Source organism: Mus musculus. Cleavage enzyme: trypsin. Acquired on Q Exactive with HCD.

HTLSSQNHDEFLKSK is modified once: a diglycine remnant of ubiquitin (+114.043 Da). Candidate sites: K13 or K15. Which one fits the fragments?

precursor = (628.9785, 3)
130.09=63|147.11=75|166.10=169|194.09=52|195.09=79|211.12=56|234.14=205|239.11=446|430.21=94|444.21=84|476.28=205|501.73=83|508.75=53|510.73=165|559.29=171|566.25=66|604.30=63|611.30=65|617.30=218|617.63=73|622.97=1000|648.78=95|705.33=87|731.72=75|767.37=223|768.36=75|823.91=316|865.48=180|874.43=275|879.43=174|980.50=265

It is K13, and not K15, that fits y1 at 147.11 and y2 at 234.14. The site is K13, and the peptide is written HTLSSQNHDEFLK(+114.04)SK.

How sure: 0.99
Ion assignments:
y1-NH3	130.09
y1	147.11
a2	211.12
y2	234.14
b2	239.11
b8-H2O(2+)	444.21
y3	476.28
b9-H2O(2+)	501.73
b9(2+)	510.73
y8(2+)	559.29
b10-H2O(2+)	566.25
p-H2O(3+)	622.97
b11(2+)	648.78
b12(2+)	705.33
y12(2+)	767.37
b7	768.36
y13(2+)	823.91
y6	865.48
y14(2+)	874.43
y7	980.50